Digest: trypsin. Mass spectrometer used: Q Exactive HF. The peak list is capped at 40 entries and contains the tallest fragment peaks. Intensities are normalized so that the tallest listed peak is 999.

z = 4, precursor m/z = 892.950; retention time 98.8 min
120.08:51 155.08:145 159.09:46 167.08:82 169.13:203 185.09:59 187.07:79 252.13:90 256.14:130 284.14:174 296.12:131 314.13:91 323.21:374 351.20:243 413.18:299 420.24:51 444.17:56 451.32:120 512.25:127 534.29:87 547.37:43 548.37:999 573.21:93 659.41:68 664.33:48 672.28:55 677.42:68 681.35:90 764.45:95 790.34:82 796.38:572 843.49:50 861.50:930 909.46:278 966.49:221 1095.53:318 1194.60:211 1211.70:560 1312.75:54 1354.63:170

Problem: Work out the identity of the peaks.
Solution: y_1 (451.32), y_2 (548.37), y_3 (677.42), y_4 (764.45), y_5 (861.50), y_9 (1211.70), y_10 (1312.75), b_1 (420.24), b_2 (534.29), b_3 (681.35), b_4 (796.38), b_5 (909.46), b_6 (966.49), b_7 (1095.53), b_8 (1194.60), b_9 (1354.63), y_3-18 (659.41), y_5-18 (843.49), b_3-17 (664.33), int PG (155.08), int PS-18 (167.08), int PS (185.09), int GE (187.07), int PGP (252.13), int PW-28 (256.14), int PW (284.14), int PSE-18 (296.12), int PSE (314.13), int PGPV (351.20), int PWE (413.18), int C(+57.02)PW (444.17), int PWEV (512.25), int C(+57.02)PWE (573.21), int PWEVYD (790.34), imm F (120.08), imm W (159.09)

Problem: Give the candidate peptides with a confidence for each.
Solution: (+304.21)-DNFDIGEVC(+57.02)PWEVYDLTPGPVPSEPK(+304.21)
Certainty: 99%